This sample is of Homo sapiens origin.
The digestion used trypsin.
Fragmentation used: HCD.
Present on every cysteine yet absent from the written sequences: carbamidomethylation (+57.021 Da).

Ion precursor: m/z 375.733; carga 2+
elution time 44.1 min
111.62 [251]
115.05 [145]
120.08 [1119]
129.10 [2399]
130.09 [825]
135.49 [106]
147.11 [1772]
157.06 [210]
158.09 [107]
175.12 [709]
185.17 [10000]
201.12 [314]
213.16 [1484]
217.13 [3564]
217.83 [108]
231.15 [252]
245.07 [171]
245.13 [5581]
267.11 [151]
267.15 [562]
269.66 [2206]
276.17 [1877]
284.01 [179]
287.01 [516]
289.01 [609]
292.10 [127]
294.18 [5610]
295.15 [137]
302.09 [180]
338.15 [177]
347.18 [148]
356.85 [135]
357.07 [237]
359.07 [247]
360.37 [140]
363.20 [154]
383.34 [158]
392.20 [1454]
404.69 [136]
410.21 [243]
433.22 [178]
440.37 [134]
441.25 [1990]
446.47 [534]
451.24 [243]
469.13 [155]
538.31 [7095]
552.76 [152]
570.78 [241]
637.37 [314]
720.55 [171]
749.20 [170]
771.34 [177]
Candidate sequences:
1. IVPFFK (fairly confident)
Mods: none | Theoretical neutral mass: 749.4476 Da | Share of listed intensity explained: 86% | Bonds covered: 5 of 5 | Observed mass: 749.451 Da
Matched peaks: 185.17 [a2+]; 538.31 [y4+]; 294.18 [y2+]; 245.13 [internal PF]; 217.13 [internal PF-CO]; 129.10 [y1-H2O+]; 269.66 [y4++]; 441.25 [y3+]; 276.17 [y2-H2O+]; 147.11 [y1+]; 213.16 [b2+]; 392.20 [internal PFF]; 120.08 [imm(F)]; 130.09 [y1-NH3+]; 267.15 [internal FF-CO]; 637.37 [y5+]; 295.15 [internal FF]